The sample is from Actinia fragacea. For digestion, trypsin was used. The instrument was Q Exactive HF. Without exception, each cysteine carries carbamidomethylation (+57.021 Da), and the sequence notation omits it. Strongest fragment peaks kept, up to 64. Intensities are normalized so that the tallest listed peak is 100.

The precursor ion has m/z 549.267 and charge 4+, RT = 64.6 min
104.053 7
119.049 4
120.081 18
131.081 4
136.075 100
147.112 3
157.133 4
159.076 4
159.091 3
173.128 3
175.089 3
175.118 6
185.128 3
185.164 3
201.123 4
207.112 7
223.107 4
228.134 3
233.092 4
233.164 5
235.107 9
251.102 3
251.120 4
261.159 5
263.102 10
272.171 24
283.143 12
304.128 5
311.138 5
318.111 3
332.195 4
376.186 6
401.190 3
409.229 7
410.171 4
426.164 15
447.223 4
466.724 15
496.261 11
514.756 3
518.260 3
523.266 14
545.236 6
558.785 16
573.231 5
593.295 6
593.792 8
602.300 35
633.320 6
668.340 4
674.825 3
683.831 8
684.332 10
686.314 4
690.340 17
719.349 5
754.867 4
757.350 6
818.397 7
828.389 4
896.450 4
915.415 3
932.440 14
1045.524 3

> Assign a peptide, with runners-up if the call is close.
YFDFLAAYSALNQGHSHPR (0.99)

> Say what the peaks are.
y_1	175.118
y_2	272.171
y_3	409.229
y_4	496.261
y_5	633.320
y_6	690.340
y_7	818.397
y_8	932.440
y_8^2	466.724
y_9	1045.524
y_9^2	523.266
y_10^2	558.785
y_11^2	602.300
y_12^2	683.831
y_13^2	719.349
y_14^2	754.867
b_2	311.138
b_3	426.164
b_4	573.231
b_5	686.314
b_6	757.350
b_7	828.389
y_7-17^2	401.190
y_8-17	915.415
y_9-17^2	514.756
y_11-18^2	593.295
y_11-17^2	593.792
y_12-18^2	674.825
a_2	283.143
a_4	545.236
int SA-28	131.081
int LA-28	157.133
int SA	159.076
int LA	185.128
int AY-28	207.112
int YS-28	223.107
int LN	228.134
int YS-18	233.092
int FL-28	233.164
int AY	235.107
int YS	251.102
int FL	261.159
int FD	263.102
int FLA	332.195
int DFL	376.186
int FDF	410.171
int DFLA	447.223
immonium F	120.081
immonium Y	136.075
y_12^2 M+1	684.332

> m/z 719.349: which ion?
It is y_13^2 at m/z 719.349: the last 13 residues (AYSALNQGHSHPR), charge 2+.

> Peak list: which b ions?
b2, b3, b4, b5, b6 and b7.